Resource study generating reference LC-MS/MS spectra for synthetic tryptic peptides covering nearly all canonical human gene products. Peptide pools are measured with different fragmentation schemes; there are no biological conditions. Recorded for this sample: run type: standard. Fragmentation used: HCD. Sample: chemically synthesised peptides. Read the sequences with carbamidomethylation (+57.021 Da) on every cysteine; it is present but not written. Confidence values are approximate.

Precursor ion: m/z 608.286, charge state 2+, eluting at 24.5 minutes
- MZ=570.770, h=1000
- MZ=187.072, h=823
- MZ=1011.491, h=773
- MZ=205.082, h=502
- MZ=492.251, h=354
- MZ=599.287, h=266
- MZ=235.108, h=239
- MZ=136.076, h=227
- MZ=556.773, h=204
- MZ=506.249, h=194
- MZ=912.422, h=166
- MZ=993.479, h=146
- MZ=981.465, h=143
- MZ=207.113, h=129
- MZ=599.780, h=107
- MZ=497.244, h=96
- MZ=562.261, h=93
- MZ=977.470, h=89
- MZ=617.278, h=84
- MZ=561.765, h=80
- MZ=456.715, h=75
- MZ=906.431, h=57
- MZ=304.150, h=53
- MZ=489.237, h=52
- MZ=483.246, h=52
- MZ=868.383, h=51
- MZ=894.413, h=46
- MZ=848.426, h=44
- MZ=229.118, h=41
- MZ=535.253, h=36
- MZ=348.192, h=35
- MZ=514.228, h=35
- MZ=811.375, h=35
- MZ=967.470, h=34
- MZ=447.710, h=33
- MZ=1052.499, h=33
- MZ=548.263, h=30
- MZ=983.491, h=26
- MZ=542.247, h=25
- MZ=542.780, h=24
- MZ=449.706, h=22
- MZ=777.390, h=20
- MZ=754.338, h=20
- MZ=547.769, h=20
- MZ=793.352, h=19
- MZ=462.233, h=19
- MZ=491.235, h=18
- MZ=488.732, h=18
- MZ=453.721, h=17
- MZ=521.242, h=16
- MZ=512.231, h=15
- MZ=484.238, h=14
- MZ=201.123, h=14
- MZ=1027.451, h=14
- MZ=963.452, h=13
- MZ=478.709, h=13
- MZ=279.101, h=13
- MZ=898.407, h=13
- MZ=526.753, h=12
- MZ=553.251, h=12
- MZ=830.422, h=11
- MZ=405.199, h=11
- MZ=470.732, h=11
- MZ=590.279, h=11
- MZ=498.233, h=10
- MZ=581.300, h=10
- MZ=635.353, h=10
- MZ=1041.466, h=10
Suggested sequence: YALNHPDTVEG
Confidence: 99%
PTMs: none | Formula: C53H78N14O19 | Share of listed intensity explained: 76% | Cleavages seen: 9 of 10 | Precursor neutral mass: 1214.557 Da | Residues the ladder does not order: P6-D7
Assigned peaks: 570.770: b10++, 187.072: y2-H2O, 1011.491: b9, 205.082: y2, 235.108: b2, 136.076: imm(Y), 506.249: b9++, 912.422: b8, 993.479: b9-H2O, 981.465: y9, 207.113: a2, 497.244: b9-H2O++, 562.261: b10-NH3++, 617.278: y6, 561.765: b10-H2O++, 456.715: b8++, 304.150: y3, 868.383: y8, 894.413: b8-H2O, 229.118: internal VE, 348.192: b3, 811.375: b7, 447.710: b8-H2O++, 1052.499: y10, 983.491: a9, 542.247: internal PDTVE, 754.338: y7, 462.233: b4, 491.235: y9++, 201.123: internal TV, 963.452: y9-H2O, 526.753: y10++, 405.199: y4